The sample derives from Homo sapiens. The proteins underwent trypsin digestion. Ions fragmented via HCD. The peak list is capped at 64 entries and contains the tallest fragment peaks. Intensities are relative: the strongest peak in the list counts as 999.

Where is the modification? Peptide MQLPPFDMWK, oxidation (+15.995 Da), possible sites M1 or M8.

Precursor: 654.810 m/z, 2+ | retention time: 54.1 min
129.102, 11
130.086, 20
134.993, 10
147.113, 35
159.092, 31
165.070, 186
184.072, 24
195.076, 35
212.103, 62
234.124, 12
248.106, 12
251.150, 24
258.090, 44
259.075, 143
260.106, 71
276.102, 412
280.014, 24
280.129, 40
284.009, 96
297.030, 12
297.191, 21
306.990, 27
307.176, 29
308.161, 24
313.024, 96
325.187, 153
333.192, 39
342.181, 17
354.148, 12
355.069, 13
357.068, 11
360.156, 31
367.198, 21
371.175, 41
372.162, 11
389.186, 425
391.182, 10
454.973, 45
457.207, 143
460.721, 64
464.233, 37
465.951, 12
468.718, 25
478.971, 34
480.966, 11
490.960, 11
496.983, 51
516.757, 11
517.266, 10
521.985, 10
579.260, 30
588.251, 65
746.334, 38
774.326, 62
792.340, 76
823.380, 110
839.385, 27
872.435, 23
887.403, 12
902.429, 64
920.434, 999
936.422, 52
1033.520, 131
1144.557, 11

With the modification at M1, the peptide reads M[+15.9949]QLPPFDMWK. A modification at M1 accounts for b2 at 276.102, b3 at 389.186 and y7 at 920.434, whereas one at M8 does not.

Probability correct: 99%
Fragment annotation: 147.113 = y1, 333.192 = y2, 464.233 = y3, 579.260 = y4, 823.380 = y6, 920.434 = y7, 460.721 = y7^2+, 1033.520 = y8, 517.266 = y8^2+, 276.102 = b2, 389.186 = b3, 129.102 = y1-H2O, 130.086 = y1-NH3, 902.429 = y7-H2O, 1144.557 = y9-NH3, 212.103 = b2-CH4SO, 258.090 = b2-H2O, 259.075 = b2-NH3, 325.187 = b3-CH4SO, 371.175 = b3-H2O, 372.162 = b3-NH3, 248.106 = a2, 342.181 = PPF internal, 360.156 = PFD internal, 457.207 = PPFD internal, 588.251 = PPFDM internal, 774.326 = PPFDMW internal, 159.092 = imm W